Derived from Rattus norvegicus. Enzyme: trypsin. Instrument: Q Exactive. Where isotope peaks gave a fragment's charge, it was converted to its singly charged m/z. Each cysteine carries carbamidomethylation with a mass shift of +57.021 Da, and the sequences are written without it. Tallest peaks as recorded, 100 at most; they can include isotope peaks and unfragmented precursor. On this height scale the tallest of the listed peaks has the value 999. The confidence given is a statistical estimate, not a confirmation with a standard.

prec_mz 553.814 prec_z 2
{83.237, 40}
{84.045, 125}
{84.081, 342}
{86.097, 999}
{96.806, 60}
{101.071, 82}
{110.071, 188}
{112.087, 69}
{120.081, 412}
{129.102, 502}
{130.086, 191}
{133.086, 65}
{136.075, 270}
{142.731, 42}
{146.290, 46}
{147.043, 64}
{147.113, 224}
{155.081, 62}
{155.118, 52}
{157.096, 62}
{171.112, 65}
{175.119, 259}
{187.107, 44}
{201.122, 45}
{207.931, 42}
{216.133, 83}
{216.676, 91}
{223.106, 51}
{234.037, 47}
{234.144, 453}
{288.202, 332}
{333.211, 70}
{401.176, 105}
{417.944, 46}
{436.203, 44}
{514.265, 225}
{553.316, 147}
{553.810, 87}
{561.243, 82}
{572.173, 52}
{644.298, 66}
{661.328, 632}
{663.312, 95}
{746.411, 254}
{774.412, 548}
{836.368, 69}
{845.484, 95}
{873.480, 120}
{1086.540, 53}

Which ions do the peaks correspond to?
y1 +K = 147.113, y2 +S = 234.144, y3 +V = 333.211, b3 +RED = 401.176, b4 +L = 514.265, b5 +F = 661.328, b6 +I = 774.412, b7 +V = 873.480, y1-H2O = 129.102, y1-NH3 = 130.086, y2-H2O = 216.133, b5-NH3 = 644.298, a7 = 845.484, prec^2 = 553.810, internal-VS = 187.107, Imm-E-H2O = 84.045, Imm-K-NH3 = 84.081, Imm-L/I = 86.097, Imm-R-NH3 = 112.087, Imm-F = 120.081

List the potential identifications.
REDLFIVSK (good, 85%)

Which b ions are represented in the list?
b3, b4, b5, b6 and b7.

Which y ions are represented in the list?
y1, y2 and y3.

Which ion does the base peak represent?
It is Imm-L/I at m/z 86.097: the immonium ion of leucine or isoleucine.

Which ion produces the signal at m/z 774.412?
m/z: 774.412 | Ion: b6 | Description: the first 6 residues (REDLFI), charge 1+